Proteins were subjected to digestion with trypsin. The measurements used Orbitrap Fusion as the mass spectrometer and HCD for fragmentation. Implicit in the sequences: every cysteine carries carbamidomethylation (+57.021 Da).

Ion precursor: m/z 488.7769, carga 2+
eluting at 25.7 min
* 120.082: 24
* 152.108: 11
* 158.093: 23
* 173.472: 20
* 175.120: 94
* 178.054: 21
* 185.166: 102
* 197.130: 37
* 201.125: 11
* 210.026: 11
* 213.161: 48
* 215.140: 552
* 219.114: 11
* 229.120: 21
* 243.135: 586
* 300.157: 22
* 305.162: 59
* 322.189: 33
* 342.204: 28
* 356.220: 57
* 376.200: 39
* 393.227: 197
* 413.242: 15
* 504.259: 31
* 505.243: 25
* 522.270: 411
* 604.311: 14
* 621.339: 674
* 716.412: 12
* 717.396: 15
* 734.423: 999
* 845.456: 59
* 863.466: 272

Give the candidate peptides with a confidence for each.
LEIVEAFR - 99%

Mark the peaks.
imm. F 120.082 | y(1)-NH3 158.093 | y(1) 175.120 | int IV-CO 185.166 | int VE-CO 201.125 | int IV 213.161 | a(2) 215.140 | int AF 219.114 | int VE 229.120 | b(2) 243.135 | int VEA 300.157 | y(2)-NH3 305.162 | y(2) 322.189 | int EIV 342.204 | b(3) 356.220 | y(3)-NH3 376.200 | y(3) 393.227 | int IVEA 413.242 | y(4)-H2O 504.259 | y(4)-NH3 505.243 | y(4) 522.270 | y(5)-NH3 604.311 | y(5) 621.339 | y(6)-H2O 716.412 | y(6)-NH3 717.396 | y(6) 734.423 | y(7)-H2O 845.456 | y(7) 863.466

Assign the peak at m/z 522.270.
For m/z 522.270, the assignment is y(4): the last 4 residues (EAFR), charge 1+.

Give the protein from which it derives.
DNA-directed RNA polymerase subunit beta' (rpoC, Q1Q127, Kuenenia stuttgartiensis), residues 217 to 224.